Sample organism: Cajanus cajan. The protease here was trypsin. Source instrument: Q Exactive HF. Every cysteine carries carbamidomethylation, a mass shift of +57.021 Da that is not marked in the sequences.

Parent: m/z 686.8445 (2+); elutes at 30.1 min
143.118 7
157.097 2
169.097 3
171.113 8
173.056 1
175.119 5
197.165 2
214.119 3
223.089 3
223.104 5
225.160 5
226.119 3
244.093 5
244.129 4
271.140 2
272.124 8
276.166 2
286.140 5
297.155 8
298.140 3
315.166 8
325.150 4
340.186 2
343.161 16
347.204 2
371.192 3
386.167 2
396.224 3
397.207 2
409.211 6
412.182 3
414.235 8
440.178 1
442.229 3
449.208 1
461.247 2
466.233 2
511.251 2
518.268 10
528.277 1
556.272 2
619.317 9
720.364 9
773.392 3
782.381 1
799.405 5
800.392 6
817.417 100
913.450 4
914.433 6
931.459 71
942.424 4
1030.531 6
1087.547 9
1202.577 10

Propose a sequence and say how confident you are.
  VADGVNPTTGNATR | 0.99

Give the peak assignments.
| m/z | ion |
|---|---|
| 175.12 | y1 |
| 276.17 | y2 |
| 347.20 | y3 |
| 461.25 | y4 |
| 518.27 | y5 |
| 619.32 | y6 |
| 720.36 | y7 |
| 817.42 | y8 |
| 409.21 | y8^2 |
| 931.46 | y9 |
| 466.23 | y9^2 |
| 1030.53 | y10 |
| 1087.55 | y11 |
| 1202.58 | y12 |
| 171.11 | b2 |
| 286.14 | b3 |
| 343.16 | b4 |
| 442.23 | b5 |
| 556.27 | b6 |
| 799.41 | y8-H2O |
| 800.39 | y8-NH3 |
| 913.45 | y9-H2O |
| 914.43 | y9-NH3 |
| 325.15 | b4-H2O |
| 143.12 | a2 |
| 315.17 | a4 |
| 414.24 | a5 |
| 528.28 | a6 |
| 157.10 | int. GV |
| 173.06 | int. DG |
| 214.12 | int. VN |
| 244.09 | int. ADG |
| 271.14 | int. GVN |
| 272.12 | int. DGV |
| 386.17 | int. DGVN |